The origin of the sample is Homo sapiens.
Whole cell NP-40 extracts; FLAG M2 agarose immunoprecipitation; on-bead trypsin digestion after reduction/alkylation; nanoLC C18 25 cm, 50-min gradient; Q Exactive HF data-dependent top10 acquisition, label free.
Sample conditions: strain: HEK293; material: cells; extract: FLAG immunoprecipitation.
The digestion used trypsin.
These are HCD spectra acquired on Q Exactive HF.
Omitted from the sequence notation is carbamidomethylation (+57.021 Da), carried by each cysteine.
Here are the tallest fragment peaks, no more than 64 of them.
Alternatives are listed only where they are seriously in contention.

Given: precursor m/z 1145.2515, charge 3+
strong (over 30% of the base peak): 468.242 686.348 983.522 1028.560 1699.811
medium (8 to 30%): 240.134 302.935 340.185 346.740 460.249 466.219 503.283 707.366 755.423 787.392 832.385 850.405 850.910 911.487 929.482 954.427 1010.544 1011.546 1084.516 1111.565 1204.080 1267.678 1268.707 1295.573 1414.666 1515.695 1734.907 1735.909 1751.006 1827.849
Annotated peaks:
1699.811 → y16
983.522 → y9
686.348 → y6
1028.560 → b10
468.242 → internal-PELQ
1267.678 → b13
460.249 → y4
787.392 → y7
1111.565 → y10
850.910 → y16(2+) 13C
340.185 → internal-PEL
503.283 → b5
1011.546 → b10-NH3
1735.909 → b17 13C
1010.544 → b20(2+)
240.134 → internal-PAA
1827.849 → y17
929.482 → b9
1414.666 → y13
850.405 → y16(2+)
1734.907 → b17
911.487 → b9-H2O
1515.695 → y14
Best match: SSVKTPETVVPAAPELQPSTSTDQPVTPEPTSR (prob. 90%)
Calculated mass: 3432.7260 Da | Matched intensity: 80% | Cleavages seen: 13 of 32 | Stretches of unproven order: S1-T5, P6-V9, P11-A13, P14-L16, P18-S19, S21-D23, P25-V26, P28-E29, P30-R33